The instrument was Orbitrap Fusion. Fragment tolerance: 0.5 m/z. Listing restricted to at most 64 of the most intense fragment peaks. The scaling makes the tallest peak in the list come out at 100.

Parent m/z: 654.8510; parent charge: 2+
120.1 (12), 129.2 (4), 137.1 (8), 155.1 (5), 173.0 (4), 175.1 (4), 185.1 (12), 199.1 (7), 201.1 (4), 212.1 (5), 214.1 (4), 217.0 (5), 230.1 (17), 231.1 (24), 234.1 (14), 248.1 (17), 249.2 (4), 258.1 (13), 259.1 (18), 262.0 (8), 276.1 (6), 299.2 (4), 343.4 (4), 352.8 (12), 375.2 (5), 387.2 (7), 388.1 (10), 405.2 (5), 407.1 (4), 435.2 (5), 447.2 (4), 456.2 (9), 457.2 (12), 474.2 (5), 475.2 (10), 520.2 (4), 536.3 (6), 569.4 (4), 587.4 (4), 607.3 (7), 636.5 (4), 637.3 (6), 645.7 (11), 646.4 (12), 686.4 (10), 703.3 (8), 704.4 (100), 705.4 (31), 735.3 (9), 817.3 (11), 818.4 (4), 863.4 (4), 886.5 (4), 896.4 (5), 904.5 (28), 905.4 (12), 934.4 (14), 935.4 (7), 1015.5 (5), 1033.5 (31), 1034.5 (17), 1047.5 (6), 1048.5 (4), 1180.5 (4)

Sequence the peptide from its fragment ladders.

Neutral mass 1307.687 Da (precursor m/z 654.8510, 2+).

y ladder (C-terminus first), start = water + proton (19.018):
y(n) 185.1: +166.1 = residues left unassigned
y(n) 435.2: +250.1 = a gap consistent with H + L/I, or S + Y
y(n) 536.3: +101.1 = T
y(n) 607.3: +71.0 = A
y(n) 704.4: +97.1 = P
y(n) 817.3: +112.9 = L/I
y(n) 904.5: +87.2 = S
y(n) 1033.5: +129.0 = E
y(n) 1180.5: +147.0 = F
Interval from the last y ion to the full peptide (MH+): 128.2 = K/Q

We read the b series from the N-terminus, starting from a proton (1.007):
b2 276.1: +275.1 = a gap consistent with C(+57.02) + D, or F + K/Q, or K/Q + M(+15.99)
b3 405.2: +129.1 = E

Sequence with mass gaps: (K/Q)FESLPAT(250.1 Da)(166.1 Da). Leu and Ile weigh the same, so both are written L.

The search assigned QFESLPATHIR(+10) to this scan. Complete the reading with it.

250.1 Da is HI, whose residues add up to 250.143.
166.1 Da is R(+10), whose residues add up to 166.109.
Peptide mass: 1307.686 Da (calculated).

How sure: high, 99%
Peak assignments:
- imm F, 120.1
- y1+, 185.1
- a2+, 248.1
- b2-H2O+, 258.1
- b2-NH3+, 259.1
- b2+, 276.1
- y6++, 352.8
- b3-H2O+, 387.2
- b3-NH3+, 388.1
- b3+, 405.2
- y3+, 435.2
- b4-H2O+, 474.2
- b4-NH3+, 475.2
- y4+, 536.3
- b5-H2O+, 587.4
- y5+, 607.3
- prec-H2O++, 645.7
- y6-H2O+, 686.4
- y6+, 704.4
- y6+ isotope, 705.4
- y7+, 817.3
- y7+ isotope, 818.4
- y8-H2O+, 886.5
- y8+, 904.5
- y8+ isotope, 905.4
- y9-H2O+, 1015.5
- y9+, 1033.5
- y9+ isotope, 1034.5
- y10+, 1180.5